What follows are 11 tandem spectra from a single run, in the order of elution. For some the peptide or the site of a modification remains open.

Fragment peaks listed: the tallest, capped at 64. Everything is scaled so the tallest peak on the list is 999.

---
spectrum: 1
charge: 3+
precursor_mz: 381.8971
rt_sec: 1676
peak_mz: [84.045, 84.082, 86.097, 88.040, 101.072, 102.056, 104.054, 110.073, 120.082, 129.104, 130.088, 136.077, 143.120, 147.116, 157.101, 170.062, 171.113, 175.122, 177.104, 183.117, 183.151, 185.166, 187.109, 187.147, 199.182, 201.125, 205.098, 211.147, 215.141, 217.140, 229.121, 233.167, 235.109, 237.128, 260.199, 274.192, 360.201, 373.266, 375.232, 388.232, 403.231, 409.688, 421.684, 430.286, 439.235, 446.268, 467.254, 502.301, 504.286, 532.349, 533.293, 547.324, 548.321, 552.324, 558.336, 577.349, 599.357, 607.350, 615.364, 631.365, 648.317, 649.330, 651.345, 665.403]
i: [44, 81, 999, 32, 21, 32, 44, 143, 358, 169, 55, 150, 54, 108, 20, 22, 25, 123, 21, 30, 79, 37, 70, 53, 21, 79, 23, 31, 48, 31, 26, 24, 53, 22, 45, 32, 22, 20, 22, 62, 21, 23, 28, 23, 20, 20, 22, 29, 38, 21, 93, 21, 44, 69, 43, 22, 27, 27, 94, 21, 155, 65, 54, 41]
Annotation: no assignments
Best match: unknown

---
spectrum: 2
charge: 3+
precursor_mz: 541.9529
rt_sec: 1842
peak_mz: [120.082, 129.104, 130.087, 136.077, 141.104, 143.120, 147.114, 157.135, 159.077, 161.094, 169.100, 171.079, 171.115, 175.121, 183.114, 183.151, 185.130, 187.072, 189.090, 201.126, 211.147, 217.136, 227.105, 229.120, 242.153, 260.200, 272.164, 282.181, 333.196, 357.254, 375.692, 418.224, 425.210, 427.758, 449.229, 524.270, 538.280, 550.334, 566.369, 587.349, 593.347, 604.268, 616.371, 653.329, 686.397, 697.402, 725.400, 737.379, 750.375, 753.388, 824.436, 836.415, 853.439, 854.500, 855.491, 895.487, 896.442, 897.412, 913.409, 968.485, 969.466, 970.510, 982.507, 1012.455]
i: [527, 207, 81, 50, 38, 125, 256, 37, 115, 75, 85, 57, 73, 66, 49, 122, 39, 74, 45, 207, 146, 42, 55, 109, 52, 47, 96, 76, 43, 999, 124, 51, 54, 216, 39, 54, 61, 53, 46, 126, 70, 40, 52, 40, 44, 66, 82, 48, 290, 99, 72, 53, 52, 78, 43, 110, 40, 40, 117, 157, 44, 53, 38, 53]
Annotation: no assignments
Best match: none found

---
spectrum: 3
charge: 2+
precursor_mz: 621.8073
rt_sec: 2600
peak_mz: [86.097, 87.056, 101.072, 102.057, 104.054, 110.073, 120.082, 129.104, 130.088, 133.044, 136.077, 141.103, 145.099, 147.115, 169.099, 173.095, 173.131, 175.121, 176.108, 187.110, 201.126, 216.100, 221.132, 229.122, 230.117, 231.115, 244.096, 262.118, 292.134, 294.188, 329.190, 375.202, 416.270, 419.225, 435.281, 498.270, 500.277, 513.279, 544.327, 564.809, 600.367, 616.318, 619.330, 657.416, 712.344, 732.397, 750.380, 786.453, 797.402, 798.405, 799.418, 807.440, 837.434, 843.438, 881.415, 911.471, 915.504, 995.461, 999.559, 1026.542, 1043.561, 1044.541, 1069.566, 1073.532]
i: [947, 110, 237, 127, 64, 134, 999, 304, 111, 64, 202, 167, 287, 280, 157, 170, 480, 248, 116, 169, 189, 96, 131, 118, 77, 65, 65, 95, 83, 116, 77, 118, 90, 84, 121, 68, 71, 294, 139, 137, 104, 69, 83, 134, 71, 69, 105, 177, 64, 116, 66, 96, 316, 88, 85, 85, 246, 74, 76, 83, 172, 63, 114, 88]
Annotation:
y1 +K 147.12
y4 +GFF 498.27
y7 +PNQ 837.43
b3 +SGF 292.13
y1-H2O 129.10
y1-NH3 130.09
Imm-N 87.06
Imm-Q 101.07
Imm-F 120.08
Best match: SGFNPNQGFFK (65%)

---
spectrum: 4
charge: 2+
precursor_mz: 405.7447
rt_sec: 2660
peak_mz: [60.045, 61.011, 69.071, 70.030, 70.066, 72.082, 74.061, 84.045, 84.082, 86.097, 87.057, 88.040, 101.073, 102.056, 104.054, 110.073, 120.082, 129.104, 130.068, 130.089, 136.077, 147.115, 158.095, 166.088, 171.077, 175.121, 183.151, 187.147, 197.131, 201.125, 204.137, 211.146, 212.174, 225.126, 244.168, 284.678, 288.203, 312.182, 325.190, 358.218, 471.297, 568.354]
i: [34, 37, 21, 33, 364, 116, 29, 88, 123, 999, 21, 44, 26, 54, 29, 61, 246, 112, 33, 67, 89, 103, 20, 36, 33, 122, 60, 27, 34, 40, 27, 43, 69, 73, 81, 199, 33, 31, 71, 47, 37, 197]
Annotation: no assignments
Best match: no reliable match

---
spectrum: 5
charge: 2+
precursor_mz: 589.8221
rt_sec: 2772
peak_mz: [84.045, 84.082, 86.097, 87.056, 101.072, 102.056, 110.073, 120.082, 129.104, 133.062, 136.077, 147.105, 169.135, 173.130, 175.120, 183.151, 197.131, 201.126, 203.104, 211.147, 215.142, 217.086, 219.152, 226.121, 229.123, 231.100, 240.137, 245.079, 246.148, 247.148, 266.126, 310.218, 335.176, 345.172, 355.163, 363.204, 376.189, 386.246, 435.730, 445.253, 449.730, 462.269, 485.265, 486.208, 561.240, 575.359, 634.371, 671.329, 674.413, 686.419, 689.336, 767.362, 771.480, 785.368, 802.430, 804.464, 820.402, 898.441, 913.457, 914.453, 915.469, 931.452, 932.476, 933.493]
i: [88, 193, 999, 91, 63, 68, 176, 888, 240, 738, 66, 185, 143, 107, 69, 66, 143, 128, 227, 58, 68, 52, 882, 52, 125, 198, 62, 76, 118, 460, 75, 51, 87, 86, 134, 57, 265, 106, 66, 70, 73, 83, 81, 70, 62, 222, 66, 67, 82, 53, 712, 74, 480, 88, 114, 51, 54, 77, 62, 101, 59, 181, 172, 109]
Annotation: no assignments
Best match: unassigned

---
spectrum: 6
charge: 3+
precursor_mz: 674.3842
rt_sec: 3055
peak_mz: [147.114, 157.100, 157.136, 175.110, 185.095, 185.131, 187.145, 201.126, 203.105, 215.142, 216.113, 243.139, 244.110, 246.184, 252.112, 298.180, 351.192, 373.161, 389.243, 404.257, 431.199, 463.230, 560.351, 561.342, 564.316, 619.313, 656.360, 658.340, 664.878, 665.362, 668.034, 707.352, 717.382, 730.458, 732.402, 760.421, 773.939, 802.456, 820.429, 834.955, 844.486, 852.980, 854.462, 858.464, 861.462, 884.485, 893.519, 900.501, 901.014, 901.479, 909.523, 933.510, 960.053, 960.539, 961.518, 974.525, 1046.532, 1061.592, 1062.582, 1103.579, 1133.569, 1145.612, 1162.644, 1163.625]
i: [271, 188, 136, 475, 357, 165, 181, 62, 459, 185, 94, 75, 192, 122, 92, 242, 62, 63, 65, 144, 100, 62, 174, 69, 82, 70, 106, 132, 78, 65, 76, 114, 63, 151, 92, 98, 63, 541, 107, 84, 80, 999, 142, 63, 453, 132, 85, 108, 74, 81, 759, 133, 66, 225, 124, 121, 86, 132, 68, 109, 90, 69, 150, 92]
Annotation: no assignments
Best match: none found

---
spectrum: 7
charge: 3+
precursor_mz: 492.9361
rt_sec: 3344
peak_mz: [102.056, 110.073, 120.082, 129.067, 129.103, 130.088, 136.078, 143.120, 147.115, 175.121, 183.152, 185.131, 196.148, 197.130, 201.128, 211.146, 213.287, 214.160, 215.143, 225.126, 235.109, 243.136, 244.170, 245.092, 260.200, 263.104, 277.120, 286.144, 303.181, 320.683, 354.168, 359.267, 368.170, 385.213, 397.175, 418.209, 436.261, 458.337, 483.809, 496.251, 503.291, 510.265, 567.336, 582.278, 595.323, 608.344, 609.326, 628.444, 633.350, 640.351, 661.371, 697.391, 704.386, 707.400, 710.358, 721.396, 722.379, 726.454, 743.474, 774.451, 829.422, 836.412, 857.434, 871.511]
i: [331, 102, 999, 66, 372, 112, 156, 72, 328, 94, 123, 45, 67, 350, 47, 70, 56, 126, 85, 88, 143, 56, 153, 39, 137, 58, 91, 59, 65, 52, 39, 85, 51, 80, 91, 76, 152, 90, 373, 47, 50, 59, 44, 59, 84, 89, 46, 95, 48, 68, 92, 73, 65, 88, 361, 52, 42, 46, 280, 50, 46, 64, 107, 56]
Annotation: no assignments
Best match: unknown

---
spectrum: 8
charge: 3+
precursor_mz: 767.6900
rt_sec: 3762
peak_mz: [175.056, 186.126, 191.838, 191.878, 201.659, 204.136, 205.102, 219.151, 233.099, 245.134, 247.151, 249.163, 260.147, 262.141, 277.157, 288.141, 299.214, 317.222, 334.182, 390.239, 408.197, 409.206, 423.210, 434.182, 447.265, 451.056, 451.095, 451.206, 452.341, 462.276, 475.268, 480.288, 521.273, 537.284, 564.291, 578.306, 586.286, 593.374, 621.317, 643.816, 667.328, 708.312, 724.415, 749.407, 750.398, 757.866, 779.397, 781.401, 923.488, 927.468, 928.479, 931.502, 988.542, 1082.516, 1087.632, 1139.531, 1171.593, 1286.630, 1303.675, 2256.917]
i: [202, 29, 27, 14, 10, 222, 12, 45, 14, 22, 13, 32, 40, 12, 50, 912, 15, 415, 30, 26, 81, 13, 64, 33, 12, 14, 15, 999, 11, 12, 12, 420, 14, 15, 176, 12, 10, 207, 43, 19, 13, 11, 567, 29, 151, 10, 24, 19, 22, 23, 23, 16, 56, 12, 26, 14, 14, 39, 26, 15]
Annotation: no assignments
Best match: no confident match

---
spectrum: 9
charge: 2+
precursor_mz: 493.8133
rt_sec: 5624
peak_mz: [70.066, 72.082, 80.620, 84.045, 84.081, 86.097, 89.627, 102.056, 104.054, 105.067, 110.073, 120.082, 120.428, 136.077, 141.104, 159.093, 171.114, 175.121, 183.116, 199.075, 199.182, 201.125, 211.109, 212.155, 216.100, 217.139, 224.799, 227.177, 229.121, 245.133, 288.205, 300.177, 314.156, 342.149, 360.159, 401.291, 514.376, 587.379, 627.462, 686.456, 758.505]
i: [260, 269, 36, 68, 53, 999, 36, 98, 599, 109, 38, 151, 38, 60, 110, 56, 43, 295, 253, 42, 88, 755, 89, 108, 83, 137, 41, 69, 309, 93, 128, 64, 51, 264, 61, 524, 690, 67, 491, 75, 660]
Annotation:
y1 +R 175.12
y2 +I 288.21
y3 +L 401.29
y4 +I 514.38
y5 +L 627.46
y6 +M 758.51
b2 +EV 229.12
b3 +M 360.16
b2-H2O 211.11
b3-H2O 342.15
a1 102.06
a2 201.13
int. LI-CO 199.18
int. ML-CO 217.14
int. LI 227.18
int. ML 245.13
Imm-V 72.08
Imm-E-H2O 84.05
Imm-L/I 86.10
Imm-M 104.05
Best match: EVMLILIR (95%)
Share of listed intensity explained: 79%; Species: Homo sapiens

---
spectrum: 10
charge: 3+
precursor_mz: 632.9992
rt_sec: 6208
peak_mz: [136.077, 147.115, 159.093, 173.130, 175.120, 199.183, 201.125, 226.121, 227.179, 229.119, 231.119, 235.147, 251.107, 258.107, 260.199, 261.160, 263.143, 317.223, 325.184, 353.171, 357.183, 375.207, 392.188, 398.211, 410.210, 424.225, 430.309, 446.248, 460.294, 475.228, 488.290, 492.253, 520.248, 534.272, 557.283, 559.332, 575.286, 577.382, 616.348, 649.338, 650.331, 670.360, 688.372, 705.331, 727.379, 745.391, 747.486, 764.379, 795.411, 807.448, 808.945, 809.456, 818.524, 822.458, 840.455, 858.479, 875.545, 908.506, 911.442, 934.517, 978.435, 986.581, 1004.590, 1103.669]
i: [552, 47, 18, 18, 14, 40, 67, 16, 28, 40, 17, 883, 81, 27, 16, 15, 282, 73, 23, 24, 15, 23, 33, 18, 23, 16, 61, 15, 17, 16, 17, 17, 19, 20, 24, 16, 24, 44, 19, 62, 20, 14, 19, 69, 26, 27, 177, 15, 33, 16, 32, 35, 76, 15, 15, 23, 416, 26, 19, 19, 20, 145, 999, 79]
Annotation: no assignments
Best match: no peptide assigned

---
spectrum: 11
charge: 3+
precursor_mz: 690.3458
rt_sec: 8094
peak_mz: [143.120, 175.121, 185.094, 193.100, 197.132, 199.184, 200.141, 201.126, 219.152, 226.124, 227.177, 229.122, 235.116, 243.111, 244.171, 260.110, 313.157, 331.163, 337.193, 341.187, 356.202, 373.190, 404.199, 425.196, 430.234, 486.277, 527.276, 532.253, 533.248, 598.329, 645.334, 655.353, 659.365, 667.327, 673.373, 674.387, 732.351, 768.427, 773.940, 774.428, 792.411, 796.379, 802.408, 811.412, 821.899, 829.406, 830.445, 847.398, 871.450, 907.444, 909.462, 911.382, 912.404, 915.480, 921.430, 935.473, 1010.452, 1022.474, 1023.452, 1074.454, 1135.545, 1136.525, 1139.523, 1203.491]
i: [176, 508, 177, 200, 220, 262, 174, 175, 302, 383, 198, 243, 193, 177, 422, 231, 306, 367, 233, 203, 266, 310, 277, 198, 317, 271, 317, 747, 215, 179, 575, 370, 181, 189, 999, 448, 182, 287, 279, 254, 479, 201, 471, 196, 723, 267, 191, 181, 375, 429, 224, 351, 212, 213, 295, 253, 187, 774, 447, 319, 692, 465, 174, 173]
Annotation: no assignments
Best match: no reliable match

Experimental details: The sample analysed here came from Homo sapiens. The digest was prepared with trypsin. Spectra were recorded on Q Exactive using HCD fragmentation.